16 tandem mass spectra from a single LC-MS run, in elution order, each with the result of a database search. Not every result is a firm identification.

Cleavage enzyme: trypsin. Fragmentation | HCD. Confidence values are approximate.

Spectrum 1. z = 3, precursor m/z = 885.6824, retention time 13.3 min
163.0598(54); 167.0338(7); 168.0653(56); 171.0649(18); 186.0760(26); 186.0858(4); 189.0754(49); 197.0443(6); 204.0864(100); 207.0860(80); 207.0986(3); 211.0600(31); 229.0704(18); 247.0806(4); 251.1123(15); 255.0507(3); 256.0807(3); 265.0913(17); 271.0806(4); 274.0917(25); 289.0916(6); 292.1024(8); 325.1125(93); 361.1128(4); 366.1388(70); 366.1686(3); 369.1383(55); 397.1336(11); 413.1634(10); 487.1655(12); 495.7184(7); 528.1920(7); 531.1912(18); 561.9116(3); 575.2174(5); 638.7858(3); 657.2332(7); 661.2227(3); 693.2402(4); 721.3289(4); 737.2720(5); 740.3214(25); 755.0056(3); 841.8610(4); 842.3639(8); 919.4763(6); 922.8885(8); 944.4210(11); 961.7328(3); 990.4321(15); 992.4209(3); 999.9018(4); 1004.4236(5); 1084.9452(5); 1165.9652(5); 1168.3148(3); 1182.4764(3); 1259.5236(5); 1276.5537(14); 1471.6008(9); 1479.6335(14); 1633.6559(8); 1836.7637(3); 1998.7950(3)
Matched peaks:
721.3289 → y7
990.4321 → y10 +PGD
495.7184 → y10²⁺
186.0858 → b2 +NA
842.3639 → b10
168.0653 → HexNAc-2H2O oxonium
186.0760 → HexNAc-H2O oxonium
204.0864 → HexNAc oxonium
366.1388 → HexHexNAc oxonium
528.1920 → Hex2HexNAc oxonium
638.7858 → Y0²⁺
740.3214 → Y1²⁺
841.8610 → Y2²⁺
922.8885 → Y3²⁺
1084.9452 → Y5²⁺
1276.5537 → Y0
1479.6335 → Y1
Proposed sequence: NATPGDTGAGC[Carbamidomethyl]QK, glycosylated (about 1378 Da of glycan, composition uncertain) (0.90)
Precursor neutral mass: 2654.025 Da

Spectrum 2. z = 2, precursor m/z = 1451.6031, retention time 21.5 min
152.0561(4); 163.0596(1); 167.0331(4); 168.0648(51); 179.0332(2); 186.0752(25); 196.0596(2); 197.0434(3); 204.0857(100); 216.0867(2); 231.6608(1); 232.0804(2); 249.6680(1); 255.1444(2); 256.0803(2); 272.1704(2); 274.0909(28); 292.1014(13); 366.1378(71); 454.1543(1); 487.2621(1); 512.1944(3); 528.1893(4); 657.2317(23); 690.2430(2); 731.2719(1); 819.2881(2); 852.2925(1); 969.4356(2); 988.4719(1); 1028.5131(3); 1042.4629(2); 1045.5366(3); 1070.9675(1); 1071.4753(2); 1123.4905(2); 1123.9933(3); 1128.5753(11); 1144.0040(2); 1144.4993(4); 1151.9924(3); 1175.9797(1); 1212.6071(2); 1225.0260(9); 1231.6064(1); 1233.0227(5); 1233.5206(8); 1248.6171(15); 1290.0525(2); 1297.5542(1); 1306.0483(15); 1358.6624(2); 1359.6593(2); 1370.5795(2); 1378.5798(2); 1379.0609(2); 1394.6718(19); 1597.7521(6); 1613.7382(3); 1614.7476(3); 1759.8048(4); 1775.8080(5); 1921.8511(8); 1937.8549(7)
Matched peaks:
272.1704 → y2 +PR
487.2621 → y5 +GSA
255.1444 → y2-NH3
168.0648 → HexNAc-2H2O oxonium
186.0752 → HexNAc-H2O oxonium
204.0857 → HexNAc oxonium
274.0909 → NeuAc-H2O oxonium
292.1014 → NeuAc oxonium
366.1378 → HexHexNAc oxonium
512.1944 → HexHexNAcFuc oxonium
528.1893 → Hex2HexNAc oxonium
657.2317 → HexHexNAcNeuAc oxonium
969.4356 → Y5²⁺
1045.5366 → Y0
1248.6171 → Y1
1394.6718 → Y1+Fuc
1597.7521 → Y2+Fuc
1613.7382 → Y3
1775.8080 → Y4
1937.8549 → Y5
1614.7476 → Y3 iso1
Proposed sequence: FLPSN[Glycan:HexNAc3Hex5Fuc1NeuAc1]GSAPR (0.90)
Elemental formula: C117H188N18O66
Calculated mass: 2901.1908 Da
Precursor error: +0.3 ppm
Precursor neutral mass: 2901.192 Da
Order taken from the database: F1-N5, G6-A8, P9-R10

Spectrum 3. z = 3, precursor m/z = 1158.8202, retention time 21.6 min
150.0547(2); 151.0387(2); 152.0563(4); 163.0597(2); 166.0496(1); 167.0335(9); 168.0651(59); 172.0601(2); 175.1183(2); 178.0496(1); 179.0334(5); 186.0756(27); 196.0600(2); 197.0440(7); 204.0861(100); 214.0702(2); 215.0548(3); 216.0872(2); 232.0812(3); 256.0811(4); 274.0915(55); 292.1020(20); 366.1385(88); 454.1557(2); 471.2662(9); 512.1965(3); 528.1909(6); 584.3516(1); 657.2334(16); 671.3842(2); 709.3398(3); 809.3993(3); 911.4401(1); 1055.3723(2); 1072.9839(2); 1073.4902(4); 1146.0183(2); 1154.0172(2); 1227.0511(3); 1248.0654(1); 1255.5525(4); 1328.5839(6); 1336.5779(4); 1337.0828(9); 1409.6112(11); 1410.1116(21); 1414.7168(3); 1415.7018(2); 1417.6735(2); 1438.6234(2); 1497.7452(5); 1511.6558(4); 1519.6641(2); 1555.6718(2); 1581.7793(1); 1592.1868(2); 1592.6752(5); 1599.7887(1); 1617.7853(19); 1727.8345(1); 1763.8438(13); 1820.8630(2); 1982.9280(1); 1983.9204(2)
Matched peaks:
175.1183 → y1 +R
471.2662 → y4 +PAQ
584.3516 → y5 +L
671.3842 → y6 +S
168.0651 → HexNAc-2H2O oxonium
186.0756 → HexNAc-H2O oxonium
204.0861 → HexNAc oxonium
274.0915 → NeuAc-H2O oxonium
292.1020 → NeuAc oxonium
366.1385 → HexHexNAc oxonium
512.1965 → HexHexNAcFuc oxonium
528.1909 → Hex2HexNAc oxonium
657.2334 → HexHexNAcNeuAc oxonium
809.3993 → Y1²⁺
1072.9839 → Y4²⁺
1154.0172 → Y5²⁺
1414.7168 → Y0
1617.7853 → Y1
1763.8438 → Y1+Fuc
1820.8630 → Y2
1982.9280 → Y3
1073.4902 → Y4²⁺ iso1
1983.9204 → Y3 iso1
Proposed sequence: VTPAC[Carbamidomethyl]N[Glycan:HexNAc4Hex5Fuc1NeuAc1]TSLPAQR (0.90)
Elemental formula: C137H228N24O77S
Calculated mass: 3473.4384 Da
Precursor error: +0.1 ppm
Precursor neutral mass: 3473.439 Da
Order taken from the database: V1-T7, P10-Q12

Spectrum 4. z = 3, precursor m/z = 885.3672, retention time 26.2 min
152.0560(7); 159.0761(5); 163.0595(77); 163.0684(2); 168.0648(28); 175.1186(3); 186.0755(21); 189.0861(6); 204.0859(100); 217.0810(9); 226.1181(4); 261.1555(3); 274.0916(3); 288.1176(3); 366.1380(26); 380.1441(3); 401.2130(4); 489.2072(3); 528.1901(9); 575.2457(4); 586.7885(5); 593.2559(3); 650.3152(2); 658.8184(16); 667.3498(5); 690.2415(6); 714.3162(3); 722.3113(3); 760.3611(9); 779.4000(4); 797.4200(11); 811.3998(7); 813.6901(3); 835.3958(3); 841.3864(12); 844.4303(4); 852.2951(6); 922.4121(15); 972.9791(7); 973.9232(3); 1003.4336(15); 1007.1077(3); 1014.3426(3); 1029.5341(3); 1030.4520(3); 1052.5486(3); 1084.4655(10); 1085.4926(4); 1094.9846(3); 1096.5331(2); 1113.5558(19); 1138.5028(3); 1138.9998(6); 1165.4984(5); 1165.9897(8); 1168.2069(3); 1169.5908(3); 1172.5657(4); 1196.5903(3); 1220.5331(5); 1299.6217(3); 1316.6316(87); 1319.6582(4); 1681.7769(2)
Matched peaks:
261.1555 → y2 +NK
159.0761 → b2 +SA
288.1176 → b3 +E
593.2559 → b6 +GTF
575.2457 → b6-H2O
722.3113 → b7-H2O
835.3958 → b8-H2O
168.0648 → HexNAc-2H2O oxonium
186.0755 → HexNAc-H2O oxonium
204.0859 → HexNAc oxonium
366.1380 → HexHexNAc oxonium
528.1901 → Hex2HexNAc oxonium
658.8184 → Y1²⁺
760.3611 → Y2²⁺
841.3864 → Y3²⁺
922.4121 → Y4²⁺
1003.4336 → Y5²⁺
1113.5558 → Y0
1316.6316 → Y1
1681.7769 → Y3
Proposed sequence: SAEGTFFINK with an N-glycan of about 1541 Da, composition not settled (0.90)
Precursor neutral mass: 2653.080 Da

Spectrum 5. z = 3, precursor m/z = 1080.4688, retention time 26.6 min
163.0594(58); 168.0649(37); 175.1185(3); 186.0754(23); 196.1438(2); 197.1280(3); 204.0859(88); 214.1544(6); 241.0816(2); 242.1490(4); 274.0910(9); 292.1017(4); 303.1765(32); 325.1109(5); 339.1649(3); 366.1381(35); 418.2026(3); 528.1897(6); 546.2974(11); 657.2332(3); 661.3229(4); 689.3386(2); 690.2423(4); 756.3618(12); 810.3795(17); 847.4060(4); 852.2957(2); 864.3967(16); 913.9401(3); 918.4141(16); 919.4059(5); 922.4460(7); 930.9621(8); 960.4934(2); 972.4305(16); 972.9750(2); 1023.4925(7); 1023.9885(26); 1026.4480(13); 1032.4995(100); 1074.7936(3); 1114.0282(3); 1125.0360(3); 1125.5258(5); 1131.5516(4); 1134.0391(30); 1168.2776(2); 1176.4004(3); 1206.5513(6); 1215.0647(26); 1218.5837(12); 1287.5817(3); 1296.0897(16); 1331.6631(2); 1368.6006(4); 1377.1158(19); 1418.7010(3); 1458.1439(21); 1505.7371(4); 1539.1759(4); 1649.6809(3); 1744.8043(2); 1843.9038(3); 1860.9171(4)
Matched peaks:
175.1185 → y1 +R
303.1765 → y2 +Q
418.2026 → y3 +D
546.2974 → y4 +K
661.3229 → y5 +D
847.4060 → y6 +W
960.4934 → y7 +L
1131.5516 → y9 +GN
1218.5837 → y10 +S
1331.6631 → y11 +I
1418.7010 → y12 +S
1505.7371 → y13 +S
810.3795 → y14²⁺ +N
242.1490 → b2 +QI
339.1649 → b3-NH3
214.1544 → a2
168.0649 → HexNAc-2H2O oxonium
186.0754 → HexNAc-H2O oxonium
204.0859 → HexNAc oxonium
366.1381 → HexHexNAc oxonium
528.1897 → Hex2HexNAc oxonium
756.3618 → Y2³⁺
864.3967 → Y4³⁺
918.4141 → Y5³⁺
930.9621 → Y0²⁺
1032.4995 → Y1²⁺
1134.0391 → Y2²⁺
1215.0647 → Y3²⁺
1296.0897 → Y4²⁺
1377.1158 → Y5²⁺
1860.9171 → Y0
Proposed sequence: QINSSISGNLWDKDQR, glycosylated (about 1378 Da of glycan, composition uncertain) (0.90)
Precursor neutral mass: 3238.385 Da

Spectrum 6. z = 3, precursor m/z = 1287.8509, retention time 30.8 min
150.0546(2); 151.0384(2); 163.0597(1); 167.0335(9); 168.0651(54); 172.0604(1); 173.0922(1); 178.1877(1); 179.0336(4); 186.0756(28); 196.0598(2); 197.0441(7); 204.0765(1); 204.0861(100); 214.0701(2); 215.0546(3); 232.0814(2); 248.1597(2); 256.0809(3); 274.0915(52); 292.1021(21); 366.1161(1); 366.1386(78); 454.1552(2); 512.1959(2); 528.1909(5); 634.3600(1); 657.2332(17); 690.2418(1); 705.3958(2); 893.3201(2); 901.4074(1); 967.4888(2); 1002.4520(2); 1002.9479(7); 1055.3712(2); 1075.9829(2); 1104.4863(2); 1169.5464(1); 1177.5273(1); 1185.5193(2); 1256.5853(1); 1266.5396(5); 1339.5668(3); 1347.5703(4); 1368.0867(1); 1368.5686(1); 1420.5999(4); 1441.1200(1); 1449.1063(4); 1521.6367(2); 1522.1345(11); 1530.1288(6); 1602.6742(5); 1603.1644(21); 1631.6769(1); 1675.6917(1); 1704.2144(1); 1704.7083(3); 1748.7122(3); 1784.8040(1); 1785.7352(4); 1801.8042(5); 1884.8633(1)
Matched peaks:
248.1597 → y2 +TK
634.3600 → y5 +C[Carbamidomethyl]LI
705.3958 → y6 +A
967.4888 → y8 +FD
1169.5464 → y10 +SD
1256.5853 → y11 +S
173.0922 → b2 +TA
168.0651 → HexNAc-2H2O oxonium
186.0756 → HexNAc-H2O oxonium
204.0861 → HexNAc oxonium
274.0915 → NeuAc-H2O oxonium
292.1021 → NeuAc oxonium
366.1386 → HexHexNAc oxonium
512.1959 → HexHexNAcFuc oxonium
528.1909 → Hex2HexNAc oxonium
657.2332 → HexHexNAcNeuAc oxonium
901.4074 → Y0²⁺
1002.9479 → Y1²⁺
1075.9829 → Y1+Fuc²⁺
1104.4863 → Y2²⁺
1177.5273 → Y2+Fuc²⁺
1185.5193 → Y3²⁺
1266.5396 → Y4²⁺
1347.5703 → Y5²⁺
1801.8042 → Y0
Proposed sequence: TAVN[Glycan:HexNAc4Hex5Fuc1NeuAc1]C[Carbamidomethyl]SSDFDAC[Carbamidomethyl]LITK (0.90)
Elemental formula: C153H249N25O85S2
Calculated mass: 3860.5372 Da
Precursor error: -1.6 ppm
Precursor neutral mass: 3860.531 Da
Order taken from the database: T1-A2, V3-C5, S7-D8, F9-D10, C12-I14, T15-K16

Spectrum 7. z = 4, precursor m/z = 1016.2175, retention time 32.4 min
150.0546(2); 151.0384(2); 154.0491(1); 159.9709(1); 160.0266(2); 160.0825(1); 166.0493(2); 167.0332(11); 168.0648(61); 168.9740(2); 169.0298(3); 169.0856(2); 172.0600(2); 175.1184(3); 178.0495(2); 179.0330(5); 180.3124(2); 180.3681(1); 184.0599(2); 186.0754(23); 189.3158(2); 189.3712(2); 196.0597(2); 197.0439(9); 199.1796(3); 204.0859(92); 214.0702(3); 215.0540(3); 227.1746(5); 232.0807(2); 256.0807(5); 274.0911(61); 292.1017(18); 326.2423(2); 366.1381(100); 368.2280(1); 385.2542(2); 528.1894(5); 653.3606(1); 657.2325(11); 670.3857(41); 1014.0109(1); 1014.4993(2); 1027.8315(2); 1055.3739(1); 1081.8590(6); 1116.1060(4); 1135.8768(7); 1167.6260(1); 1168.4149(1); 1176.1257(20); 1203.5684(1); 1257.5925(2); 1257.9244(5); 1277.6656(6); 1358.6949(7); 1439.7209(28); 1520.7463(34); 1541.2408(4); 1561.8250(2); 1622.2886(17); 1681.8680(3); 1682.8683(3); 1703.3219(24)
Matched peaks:
175.1184 → y1 +R
385.2542 → y3 +PL
670.3857 → y6 +PTS
227.1746 → b2 +II
326.2423 → b3 +V
368.2280 → y3-NH3
653.3606 → y6-NH3
199.1796 → a2
168.0648 → HexNAc-2H2O oxonium
186.0754 → HexNAc-H2O oxonium
204.0859 → HexNAc oxonium
274.0911 → NeuAc-H2O oxonium
292.1017 → NeuAc oxonium
366.1381 → HexHexNAc oxonium
528.1894 → Hex2HexNAc oxonium
657.2325 → HexHexNAcNeuAc oxonium
1176.1257 → Y1²⁺
1277.6656 → Y2²⁺
1358.6949 → Y3²⁺
1439.7209 → Y4²⁺
1520.7463 → Y5²⁺
Proposed sequence: IIVPLNNREN[Glycan:HexNAc4Hex5NeuAc1]ISDPTSPLR (0.90)
Elemental formula: C166H277N33O83
Calculated mass: 4060.8469 Da
Precursor error: -1.5 ppm
Precursor neutral mass: 4060.841 Da
Order taken from the database: P4-D13, P14-S16, P17-L18

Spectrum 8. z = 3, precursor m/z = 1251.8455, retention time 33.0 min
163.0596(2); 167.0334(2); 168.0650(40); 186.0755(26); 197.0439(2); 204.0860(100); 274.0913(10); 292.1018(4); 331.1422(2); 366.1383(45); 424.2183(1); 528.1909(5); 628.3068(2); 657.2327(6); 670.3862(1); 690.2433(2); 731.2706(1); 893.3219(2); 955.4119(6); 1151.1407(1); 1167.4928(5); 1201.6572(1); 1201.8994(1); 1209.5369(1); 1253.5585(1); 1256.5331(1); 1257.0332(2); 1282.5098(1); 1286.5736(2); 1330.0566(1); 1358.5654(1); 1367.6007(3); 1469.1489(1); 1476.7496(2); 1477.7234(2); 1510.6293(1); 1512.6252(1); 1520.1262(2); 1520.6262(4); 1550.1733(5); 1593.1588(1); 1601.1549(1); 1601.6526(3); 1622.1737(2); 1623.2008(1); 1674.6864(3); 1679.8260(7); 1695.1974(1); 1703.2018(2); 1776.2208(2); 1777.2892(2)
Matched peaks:
424.2183 → y3 +NYK
628.3068 → y5 +GF
955.4119 → y8 +PDD
1167.4928 → y10 +PD
1282.5098 → y11 +D
1510.6293 → y13 +LD
168.0650 → HexNAc-2H2O oxonium
186.0755 → HexNAc-H2O oxonium
204.0860 → HexNAc oxonium
366.1383 → HexHexNAc oxonium
528.1909 → Hex2HexNAc oxonium
1256.5331 → Y1²⁺
1520.1262 → Y4²⁺
1601.1549 → Y5²⁺
1257.0332 → Y1²⁺ iso1
1520.6262 → Y4²⁺ iso1
1601.6526 → Y5²⁺ iso1
Proposed sequence: NVTYGTYLDDPDPDDGFNYK carrying about 1445 Da of N-glycan of unsettled composition (0.90)
Precursor neutral mass: 3752.515 Da

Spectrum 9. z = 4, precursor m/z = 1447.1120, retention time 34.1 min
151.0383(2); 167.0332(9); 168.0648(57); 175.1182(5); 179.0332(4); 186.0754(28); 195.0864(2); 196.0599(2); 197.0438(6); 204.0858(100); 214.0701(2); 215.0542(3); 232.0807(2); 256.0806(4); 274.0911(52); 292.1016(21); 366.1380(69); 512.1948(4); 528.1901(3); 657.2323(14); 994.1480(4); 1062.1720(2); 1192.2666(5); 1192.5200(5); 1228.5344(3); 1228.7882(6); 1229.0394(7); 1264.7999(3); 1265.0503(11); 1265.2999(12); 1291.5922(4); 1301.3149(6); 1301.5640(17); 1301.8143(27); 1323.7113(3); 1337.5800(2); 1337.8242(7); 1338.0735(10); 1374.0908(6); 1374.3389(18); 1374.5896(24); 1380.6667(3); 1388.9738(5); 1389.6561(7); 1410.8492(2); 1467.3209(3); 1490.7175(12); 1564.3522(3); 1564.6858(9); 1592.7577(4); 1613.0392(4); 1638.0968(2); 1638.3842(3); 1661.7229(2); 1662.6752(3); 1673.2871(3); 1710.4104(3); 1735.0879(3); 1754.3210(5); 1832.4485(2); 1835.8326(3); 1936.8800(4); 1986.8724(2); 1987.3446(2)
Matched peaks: -
Proposed sequence: unidentified
Precursor neutral mass: 5784.419 Da

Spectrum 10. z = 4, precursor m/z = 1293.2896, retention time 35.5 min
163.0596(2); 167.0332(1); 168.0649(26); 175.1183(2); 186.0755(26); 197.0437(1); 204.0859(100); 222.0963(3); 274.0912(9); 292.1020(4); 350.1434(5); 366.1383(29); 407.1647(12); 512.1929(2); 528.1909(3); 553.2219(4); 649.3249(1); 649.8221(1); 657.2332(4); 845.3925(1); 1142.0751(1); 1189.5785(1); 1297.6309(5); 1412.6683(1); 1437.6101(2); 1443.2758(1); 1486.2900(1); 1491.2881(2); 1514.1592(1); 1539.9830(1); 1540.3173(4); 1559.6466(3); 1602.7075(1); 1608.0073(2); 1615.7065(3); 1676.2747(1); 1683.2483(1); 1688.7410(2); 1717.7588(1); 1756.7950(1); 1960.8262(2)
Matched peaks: -
Proposed sequence: no confident match
Precursor neutral mass: 5169.129 Da

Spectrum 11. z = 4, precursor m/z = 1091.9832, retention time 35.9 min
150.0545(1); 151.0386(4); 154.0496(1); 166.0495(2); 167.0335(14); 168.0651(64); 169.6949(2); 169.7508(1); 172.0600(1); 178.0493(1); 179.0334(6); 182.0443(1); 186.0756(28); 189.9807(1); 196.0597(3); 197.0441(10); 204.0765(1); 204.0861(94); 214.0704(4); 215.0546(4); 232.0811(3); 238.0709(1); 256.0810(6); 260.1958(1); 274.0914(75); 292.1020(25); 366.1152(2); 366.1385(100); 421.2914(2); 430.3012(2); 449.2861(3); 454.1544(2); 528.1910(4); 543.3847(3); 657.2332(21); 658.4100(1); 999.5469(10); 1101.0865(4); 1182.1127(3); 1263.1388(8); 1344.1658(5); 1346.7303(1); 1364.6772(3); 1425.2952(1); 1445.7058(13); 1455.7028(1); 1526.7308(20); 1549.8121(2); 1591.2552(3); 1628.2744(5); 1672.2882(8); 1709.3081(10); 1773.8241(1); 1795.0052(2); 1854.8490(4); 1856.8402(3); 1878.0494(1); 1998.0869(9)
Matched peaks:
260.1958 → y2 +IK
430.3012 → y4 +GL
543.3847 → y5 +I
658.4100 → y6 +D
1346.7303 → y12
449.2861 → b4
421.2914 → a4
168.0651 → HexNAc-2H2O oxonium
186.0756 → HexNAc-H2O oxonium
204.0861 → HexNAc oxonium
274.0914 → NeuAc-H2O oxonium
292.1020 → NeuAc oxonium
366.1385 → HexHexNAc oxonium
528.1910 → Hex2HexNAc oxonium
657.2332 → HexHexNAcNeuAc oxonium
999.5469 → Y1²⁺
1101.0865 → Y2²⁺
1182.1127 → Y3²⁺
1263.1388 → Y4²⁺
1344.1658 → Y5²⁺
1795.0052 → Y0
1998.0869 → Y1
Proposed sequence: VVLHPN[Glycan:HexNAc5Hex6NeuAc2]YSQVDIGLIK (0.90)
Elemental formula: C181H294N28O94
Calculated mass: 4363.9086 Da
Precursor error: -1.1 ppm
Precursor neutral mass: 4363.904 Da
Order taken from the database: V1-H4, P5-V10, G13-L14, I15-K16

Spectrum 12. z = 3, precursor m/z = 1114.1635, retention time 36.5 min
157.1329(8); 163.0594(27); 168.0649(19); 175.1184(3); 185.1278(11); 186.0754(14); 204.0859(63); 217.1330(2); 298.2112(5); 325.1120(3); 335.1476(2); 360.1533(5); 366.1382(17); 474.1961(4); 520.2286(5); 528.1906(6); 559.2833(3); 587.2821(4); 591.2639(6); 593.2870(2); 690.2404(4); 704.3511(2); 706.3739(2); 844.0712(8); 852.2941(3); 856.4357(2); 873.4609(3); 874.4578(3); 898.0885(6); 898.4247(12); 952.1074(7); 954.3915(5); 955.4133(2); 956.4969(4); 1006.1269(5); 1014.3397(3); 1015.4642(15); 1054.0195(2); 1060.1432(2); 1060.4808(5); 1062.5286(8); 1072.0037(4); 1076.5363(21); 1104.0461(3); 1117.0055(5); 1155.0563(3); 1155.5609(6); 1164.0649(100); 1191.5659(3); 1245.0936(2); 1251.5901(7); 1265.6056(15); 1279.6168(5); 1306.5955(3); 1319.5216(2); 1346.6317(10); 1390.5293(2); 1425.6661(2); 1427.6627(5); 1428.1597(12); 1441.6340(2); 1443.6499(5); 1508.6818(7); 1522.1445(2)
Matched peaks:
175.1184 → y1 +R
873.4609 → y7
185.1278 → b2 +AL
298.2112 → b3 +L
1251.5901 → b11
1508.6818 → b13 +PC[Carbamidomethyl]
856.4357 → y7-NH3
157.1329 → a2
168.0649 → HexNAc-2H2O oxonium
186.0754 → HexNAc-H2O oxonium
204.0859 → HexNAc oxonium
366.1382 → HexHexNAc oxonium
528.1906 → Hex2HexNAc oxonium
844.0712 → Y2³⁺
898.0885 → Y3³⁺
952.1074 → Y4³⁺
1006.1269 → Y5³⁺
1062.5286 → Y0²⁺
1164.0649 → Y1²⁺
1265.6056 → Y2²⁺
1346.6317 → Y3²⁺
1427.6627 → Y4²⁺
360.1533 → internal-PFD
474.1961 → internal-PFDN
587.2821 → internal-PFDNL
898.4247 → Y3³⁺ iso1
1428.1597 → Y4²⁺ iso1
Proposed sequence: ALLPFDNLHDDPC[Carbamidomethyl]LLTN[Glycan:HexNAc2Hex5]R (0.90)
Elemental formula: C139H222N28O64S
Calculated mass: 3339.4698 Da
Precursor error: -0.3 ppm
Precursor neutral mass: 3339.469 Da
Order taken from the database: A1-L2, P4-D11, P12-C13, L14-N17

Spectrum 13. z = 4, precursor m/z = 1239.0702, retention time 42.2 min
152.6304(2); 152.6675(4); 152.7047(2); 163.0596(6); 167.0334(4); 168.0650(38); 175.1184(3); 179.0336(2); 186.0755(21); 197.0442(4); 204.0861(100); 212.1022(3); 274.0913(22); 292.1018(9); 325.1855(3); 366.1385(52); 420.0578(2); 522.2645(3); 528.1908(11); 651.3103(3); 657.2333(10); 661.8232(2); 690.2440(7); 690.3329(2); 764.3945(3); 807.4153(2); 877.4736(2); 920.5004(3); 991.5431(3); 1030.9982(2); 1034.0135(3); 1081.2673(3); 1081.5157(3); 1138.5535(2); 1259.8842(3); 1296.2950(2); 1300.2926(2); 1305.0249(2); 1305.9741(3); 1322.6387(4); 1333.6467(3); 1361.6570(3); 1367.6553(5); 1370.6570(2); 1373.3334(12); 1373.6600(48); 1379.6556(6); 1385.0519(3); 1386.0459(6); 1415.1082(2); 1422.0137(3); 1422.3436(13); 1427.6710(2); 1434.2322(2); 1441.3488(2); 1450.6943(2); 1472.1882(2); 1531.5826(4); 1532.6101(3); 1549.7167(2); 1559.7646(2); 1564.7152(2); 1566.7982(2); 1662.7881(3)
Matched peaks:
175.1184 → y1 +R
522.2645 → y4 +EAF
651.3103 → y5 +E
764.3945 → y6 +L
877.4736 → y7 +L
1138.5535 → y9 +C[Carbamidomethyl]T
1322.6387 → y11 +PS
661.8232 → y11²⁺
1379.6556 → y12 +G
690.3329 → y12²⁺
1450.6943 → y13 +A
807.4153 → b7
920.5004 → b8 +L
991.5431 → b9 +A
1361.6570 → y12-H2O
168.0650 → HexNAc-2H2O oxonium
186.0755 → HexNAc-H2O oxonium
204.0861 → HexNAc oxonium
366.1385 → HexHexNAc oxonium
528.1908 → Hex2HexNAc oxonium
1373.3334 → Y1³⁺
1422.0137 → Y1+Fuc³⁺
212.1022 → internal-PN
325.1855 → internal-PNL
1373.6600 → Y1³⁺ iso1
1422.3436 → Y1+Fuc³⁺ iso1
Proposed sequence: MTPNLLHLAPENFYISHSPNSTAGPSC[Carbamidomethyl]TLLEEAFR, glycosylated (about 1038 Da of glycan, composition uncertain) (0.90)
Precursor neutral mass: 4952.252 Da

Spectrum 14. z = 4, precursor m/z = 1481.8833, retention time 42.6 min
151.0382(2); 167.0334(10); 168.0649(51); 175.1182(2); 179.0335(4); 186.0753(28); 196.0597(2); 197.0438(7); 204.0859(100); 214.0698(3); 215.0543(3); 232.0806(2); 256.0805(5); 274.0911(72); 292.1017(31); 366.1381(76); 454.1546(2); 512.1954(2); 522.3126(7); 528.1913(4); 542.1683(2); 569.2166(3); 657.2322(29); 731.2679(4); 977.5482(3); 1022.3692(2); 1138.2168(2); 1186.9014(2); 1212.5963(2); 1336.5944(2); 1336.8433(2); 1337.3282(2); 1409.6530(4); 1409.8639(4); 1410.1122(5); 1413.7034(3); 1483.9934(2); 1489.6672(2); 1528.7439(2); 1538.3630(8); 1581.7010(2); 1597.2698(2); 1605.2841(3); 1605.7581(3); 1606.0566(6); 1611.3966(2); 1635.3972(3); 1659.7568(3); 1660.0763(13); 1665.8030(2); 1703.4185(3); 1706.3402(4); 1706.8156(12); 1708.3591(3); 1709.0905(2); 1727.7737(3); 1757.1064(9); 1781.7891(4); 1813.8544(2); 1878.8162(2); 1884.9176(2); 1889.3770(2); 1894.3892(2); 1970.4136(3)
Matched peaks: -
Proposed sequence: no peptide assigned
Precursor neutral mass: 5923.504 Da

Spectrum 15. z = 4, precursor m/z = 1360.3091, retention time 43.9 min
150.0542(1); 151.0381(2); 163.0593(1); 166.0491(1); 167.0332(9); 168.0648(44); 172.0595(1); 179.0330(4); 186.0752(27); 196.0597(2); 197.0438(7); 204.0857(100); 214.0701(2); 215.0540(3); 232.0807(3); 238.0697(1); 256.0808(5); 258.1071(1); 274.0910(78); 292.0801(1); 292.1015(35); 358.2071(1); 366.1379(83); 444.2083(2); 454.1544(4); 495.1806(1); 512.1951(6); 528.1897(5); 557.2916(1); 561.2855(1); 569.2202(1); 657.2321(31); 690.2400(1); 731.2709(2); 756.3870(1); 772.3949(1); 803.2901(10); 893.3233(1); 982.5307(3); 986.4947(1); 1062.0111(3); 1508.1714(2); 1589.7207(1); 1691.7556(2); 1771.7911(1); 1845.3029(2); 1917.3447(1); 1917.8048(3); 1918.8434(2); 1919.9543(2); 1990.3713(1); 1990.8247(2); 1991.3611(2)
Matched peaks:
358.2071 → y3 +PNK
444.2083 → b4
557.2916 → b5 +I
756.3870 → b7 +QA
986.4947 → b9-H2O
168.0648 → HexNAc-2H2O oxonium
186.0752 → HexNAc-H2O oxonium
204.0857 → HexNAc oxonium
274.0910 → NeuAc-H2O oxonium
292.1015 → NeuAc oxonium
366.1379 → HexHexNAc oxonium
512.1951 → HexHexNAcFuc oxonium
528.1897 → Hex2HexNAc oxonium
657.2321 → HexHexNAcNeuAc oxonium
1062.0111 → Y1²⁺
1919.9543 → Y0
258.1071 → internal-QE
Proposed sequence: SVQEIQATFFYFTPNK plus an N-glycan near 3518 Da; its composition is open (0.90)
Precursor neutral mass: 5437.207 Da

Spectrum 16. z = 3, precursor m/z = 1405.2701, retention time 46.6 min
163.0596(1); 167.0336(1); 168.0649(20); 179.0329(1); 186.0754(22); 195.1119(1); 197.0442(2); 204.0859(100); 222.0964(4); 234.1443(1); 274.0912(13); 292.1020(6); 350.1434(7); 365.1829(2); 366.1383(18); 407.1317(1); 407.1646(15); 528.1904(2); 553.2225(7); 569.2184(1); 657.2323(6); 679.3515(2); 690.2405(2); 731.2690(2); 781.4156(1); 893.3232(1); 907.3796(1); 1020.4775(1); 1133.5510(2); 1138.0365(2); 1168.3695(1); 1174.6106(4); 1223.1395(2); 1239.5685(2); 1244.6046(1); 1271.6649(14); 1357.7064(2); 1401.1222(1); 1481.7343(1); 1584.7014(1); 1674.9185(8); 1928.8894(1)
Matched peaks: -
Proposed sequence: none found
Precursor neutral mass: 4212.788 Da